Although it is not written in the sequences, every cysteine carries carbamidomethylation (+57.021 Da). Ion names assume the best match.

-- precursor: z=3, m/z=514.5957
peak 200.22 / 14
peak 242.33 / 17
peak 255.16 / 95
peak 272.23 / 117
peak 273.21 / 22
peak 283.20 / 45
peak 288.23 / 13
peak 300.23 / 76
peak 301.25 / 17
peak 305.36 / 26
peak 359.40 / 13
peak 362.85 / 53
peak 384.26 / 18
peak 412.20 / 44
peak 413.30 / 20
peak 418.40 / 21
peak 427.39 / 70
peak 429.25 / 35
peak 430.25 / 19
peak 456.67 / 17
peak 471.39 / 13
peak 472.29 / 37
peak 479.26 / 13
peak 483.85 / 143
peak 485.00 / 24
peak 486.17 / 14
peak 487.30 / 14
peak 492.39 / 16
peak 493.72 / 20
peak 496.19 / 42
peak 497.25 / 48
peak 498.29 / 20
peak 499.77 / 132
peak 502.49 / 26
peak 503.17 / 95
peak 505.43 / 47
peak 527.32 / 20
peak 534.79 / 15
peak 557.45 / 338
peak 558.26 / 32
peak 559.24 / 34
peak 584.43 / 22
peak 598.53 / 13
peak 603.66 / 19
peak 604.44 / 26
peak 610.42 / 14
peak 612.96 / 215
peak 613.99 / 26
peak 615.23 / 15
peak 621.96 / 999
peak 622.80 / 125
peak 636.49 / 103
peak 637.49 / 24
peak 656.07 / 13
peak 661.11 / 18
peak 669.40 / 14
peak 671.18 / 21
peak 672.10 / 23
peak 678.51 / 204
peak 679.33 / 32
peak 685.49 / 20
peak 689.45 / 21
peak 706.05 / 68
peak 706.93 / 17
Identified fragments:
ion	m/z
a2	272.23
b2	300.23
y6²⁺	362.85
y7²⁺	427.39
b3	429.25
y4	472.29
y8²⁺	483.85
y9²⁺	557.45
b9²⁺	584.43
y10-H2O²⁺	612.96
y10²⁺	621.96
y11²⁺	678.51
b5	689.45
Best hit: WLEFLEDHPSIR
Match probability: 0.99
Modifications: none
Formula: C72H104N18O20
Error: -1.4 ppm
Explained intensity: 59%
Observed mass: 1540.765 Da
Stretches of unproven order: D7-H8, S10-R12

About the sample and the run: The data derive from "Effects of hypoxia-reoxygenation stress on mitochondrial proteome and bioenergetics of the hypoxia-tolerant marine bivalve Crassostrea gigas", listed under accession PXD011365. This sample is of Magallana gigas origin. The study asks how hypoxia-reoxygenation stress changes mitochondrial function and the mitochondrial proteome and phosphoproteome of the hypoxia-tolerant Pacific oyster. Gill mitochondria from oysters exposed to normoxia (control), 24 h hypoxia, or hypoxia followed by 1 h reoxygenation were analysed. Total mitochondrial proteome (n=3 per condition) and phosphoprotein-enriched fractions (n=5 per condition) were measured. The sample: material: gill mitochondria; extract: phosphoprotein-enriched mitochondrial proteins. The digest was prepared with trypsin. Fragment masses are of low resolution, good to about 0.5 m/z.